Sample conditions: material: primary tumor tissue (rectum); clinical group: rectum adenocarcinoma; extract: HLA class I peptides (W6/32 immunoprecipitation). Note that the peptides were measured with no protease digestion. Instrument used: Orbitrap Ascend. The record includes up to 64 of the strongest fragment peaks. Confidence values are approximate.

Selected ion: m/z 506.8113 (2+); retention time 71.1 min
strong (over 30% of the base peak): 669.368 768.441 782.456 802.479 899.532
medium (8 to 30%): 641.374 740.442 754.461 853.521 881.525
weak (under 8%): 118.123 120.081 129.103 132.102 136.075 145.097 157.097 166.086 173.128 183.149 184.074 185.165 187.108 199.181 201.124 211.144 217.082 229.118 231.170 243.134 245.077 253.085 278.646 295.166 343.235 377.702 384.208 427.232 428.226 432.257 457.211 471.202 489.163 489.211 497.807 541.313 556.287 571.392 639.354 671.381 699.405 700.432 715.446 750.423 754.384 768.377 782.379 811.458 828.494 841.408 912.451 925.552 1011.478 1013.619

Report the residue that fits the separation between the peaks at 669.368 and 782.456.
The gap is 113.088, which matches leucine or isoleucine (L/I), residue mass 113.084.

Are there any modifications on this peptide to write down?
No modifications to list.

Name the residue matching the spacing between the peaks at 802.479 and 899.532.
Here the gap is 97.053, a match for proline (P) with its residue mass of 97.053.

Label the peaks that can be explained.
y1 at 132.102, y2 at 231.170, y6 at 715.446, y7 at 802.479, y8 at 899.532, b2 at 211.144, b5 at 541.313, b6 at 669.368, b7 at 782.456, b8 at 881.525, b8-H2O 2+ at 432.257, a2 at 183.149, a6 at 641.374, a7 at 754.461, a8 at 853.521, parent-H2O 2+ at 497.807, int PSSR at 428.226, int PSSRQ at 556.287

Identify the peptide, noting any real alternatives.
#1 LPSSRQLVL (99%)

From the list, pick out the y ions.
y1, y2, y6, y7 and y8.

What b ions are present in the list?
b2, b5, b6, b7 and b8.

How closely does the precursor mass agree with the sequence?
We calculate m/z 506.8111, so the error is +0.4 ppm.

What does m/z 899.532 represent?
Ion y8 is the peak at m/z 899.532: the last 8 residues (PSSRQLVL), charge 1+.